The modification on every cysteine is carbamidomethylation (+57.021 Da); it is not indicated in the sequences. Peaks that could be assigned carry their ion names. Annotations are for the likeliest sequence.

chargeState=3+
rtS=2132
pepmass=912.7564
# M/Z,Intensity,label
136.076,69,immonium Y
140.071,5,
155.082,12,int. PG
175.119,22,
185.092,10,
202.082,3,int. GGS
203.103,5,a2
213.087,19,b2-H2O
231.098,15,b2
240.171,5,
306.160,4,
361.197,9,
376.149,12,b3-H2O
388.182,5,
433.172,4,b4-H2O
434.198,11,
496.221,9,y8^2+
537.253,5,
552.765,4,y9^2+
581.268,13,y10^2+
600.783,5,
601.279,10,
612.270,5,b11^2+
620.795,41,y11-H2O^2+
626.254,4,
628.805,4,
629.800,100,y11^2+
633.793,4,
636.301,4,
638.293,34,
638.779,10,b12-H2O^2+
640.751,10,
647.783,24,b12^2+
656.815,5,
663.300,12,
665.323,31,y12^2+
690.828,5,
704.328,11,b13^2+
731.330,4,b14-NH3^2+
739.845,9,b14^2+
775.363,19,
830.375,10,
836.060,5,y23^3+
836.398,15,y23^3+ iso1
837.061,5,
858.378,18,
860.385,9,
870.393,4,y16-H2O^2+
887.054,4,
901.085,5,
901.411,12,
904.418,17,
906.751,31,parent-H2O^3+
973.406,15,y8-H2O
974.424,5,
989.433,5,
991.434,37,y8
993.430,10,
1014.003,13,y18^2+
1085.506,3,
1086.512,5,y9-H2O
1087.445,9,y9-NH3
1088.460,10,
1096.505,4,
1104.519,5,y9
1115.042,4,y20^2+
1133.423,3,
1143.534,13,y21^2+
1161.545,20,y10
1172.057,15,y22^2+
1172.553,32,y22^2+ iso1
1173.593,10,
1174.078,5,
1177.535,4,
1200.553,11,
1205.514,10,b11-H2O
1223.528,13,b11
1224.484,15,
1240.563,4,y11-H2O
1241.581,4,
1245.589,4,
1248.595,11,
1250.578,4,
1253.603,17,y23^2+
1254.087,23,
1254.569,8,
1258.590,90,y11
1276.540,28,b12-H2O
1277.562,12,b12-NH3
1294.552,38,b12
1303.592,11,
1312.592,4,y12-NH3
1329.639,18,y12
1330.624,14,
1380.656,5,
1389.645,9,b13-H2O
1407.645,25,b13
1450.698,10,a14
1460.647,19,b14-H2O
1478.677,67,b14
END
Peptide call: ETYGGSDLREDAIAPGISEHTCMRA (highly likely, 90%)
Mass error: +7.1 ppm; Explained intensity: 69%; Source protein: V-set and immunoglobulin domain-containing protein 2 (VSIG2, Q96IQ7); Residues: 276-300; Observed mass: 2735.247 Da

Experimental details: The sample was taken from Homo sapiens. Precursors were fragmented using HCD.